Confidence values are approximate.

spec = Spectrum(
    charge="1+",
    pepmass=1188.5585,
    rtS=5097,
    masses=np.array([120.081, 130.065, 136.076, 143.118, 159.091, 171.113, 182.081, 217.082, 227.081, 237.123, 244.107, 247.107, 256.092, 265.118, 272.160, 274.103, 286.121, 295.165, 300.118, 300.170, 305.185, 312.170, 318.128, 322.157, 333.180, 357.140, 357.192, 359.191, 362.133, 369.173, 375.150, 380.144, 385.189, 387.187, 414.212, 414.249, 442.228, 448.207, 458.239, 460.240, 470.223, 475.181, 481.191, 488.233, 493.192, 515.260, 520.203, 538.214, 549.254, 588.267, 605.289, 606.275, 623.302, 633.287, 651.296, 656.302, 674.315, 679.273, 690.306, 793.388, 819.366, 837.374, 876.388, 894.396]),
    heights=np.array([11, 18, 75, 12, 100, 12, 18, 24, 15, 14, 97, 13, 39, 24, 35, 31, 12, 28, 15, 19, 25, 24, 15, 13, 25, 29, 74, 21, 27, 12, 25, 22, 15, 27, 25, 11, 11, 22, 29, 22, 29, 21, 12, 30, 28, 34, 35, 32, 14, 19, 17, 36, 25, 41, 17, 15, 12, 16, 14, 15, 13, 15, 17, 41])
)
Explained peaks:
136.076 → imm Y
159.091 → imm W
182.081 → y1
237.123 → a2
256.092 → internal DTG-H2O
265.118 → b2
272.160 → internal TGL
274.103 → internal DTG
295.165 → y2
300.118 → internal TDT-H2O
318.128 → internal TDT
357.192 → internal GLW
375.150 → internal TDTG
380.144 → b3
387.187 → internal DTGL
414.212 → internal GLWG
458.239 → internal TGLW
481.191 → b4
520.203 → b5-H2O
538.214 → b5
623.302 → a6
633.287 → b6-H2O
651.296 → b6
819.366 → b7-H2O
837.374 → b7
876.388 → b8-H2O
894.396 → b8
Top candidate: YTDTGLWGLY
Confidence in the match: near certain, 99%
Calculated mass: 1187.5499 Da | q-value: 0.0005 | Measured neutral mass: 1187.551 Da | Order not fixed by the main ion series: Y1-T2

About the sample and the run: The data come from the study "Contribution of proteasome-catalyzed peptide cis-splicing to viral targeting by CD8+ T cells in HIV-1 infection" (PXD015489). Sample origin: Homo sapiens. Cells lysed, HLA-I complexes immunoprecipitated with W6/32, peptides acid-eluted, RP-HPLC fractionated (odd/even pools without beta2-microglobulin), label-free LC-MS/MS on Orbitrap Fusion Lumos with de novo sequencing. Sample conditions: strain: C8166; material: T cell line cells; treatment: uninfected; extract: HLA class I-bound peptides (W6/32 immunoprecipitation). The peptides went into the measurement without being digested by a protease. Source instrument: Orbitrap Fusion Lumos.